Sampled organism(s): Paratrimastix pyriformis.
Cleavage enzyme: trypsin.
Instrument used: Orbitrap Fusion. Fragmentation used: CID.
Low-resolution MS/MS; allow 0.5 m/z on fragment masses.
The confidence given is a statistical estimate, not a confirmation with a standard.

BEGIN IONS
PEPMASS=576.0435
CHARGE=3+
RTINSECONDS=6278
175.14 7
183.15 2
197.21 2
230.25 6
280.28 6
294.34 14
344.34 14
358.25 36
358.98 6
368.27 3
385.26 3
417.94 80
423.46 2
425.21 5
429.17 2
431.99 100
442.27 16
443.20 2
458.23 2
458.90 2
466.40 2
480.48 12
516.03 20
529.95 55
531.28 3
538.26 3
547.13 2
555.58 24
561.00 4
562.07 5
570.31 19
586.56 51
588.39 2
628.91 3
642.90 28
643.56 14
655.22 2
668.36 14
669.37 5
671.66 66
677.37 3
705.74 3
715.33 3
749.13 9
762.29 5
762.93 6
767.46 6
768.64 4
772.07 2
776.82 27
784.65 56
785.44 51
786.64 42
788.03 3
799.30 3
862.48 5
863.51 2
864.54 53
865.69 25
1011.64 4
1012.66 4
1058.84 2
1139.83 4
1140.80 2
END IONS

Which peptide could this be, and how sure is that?
(+229.16)-K(+229.16)QFPVLLGPIR [almost certain]

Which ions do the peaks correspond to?
y1 at 175.14 | y3 at 385.26 | y4 at 442.27 | y6 at 668.36 | y7 at 767.46 | y8 at 864.54 | y9 at 1011.64 | y10 at 1139.83 | b1²⁺ at 294.34 | b2²⁺ at 358.25 | b3 at 862.48 | b3²⁺ at 431.99 | b4²⁺ at 480.48 | b5²⁺ at 529.95 | b6²⁺ at 586.56 | b7²⁺ at 642.90 | b8²⁺ at 671.66 | b10²⁺ at 776.82 | y3-NH3 at 368.27 | y4-NH3 at 425.21 | y4 isotope at 443.20 | y6 isotope at 669.37 | b3 isotope at 863.51 | y8 isotope at 865.69 | y10 isotope at 1140.80

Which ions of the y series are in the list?
y1, y3, y4, y6, y7, y8, y9 and y10.

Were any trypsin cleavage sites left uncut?
The sequence shows 1: after K1.

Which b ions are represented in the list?
b1, b2, b3, b4, b5, b6, b7, b8 and b10.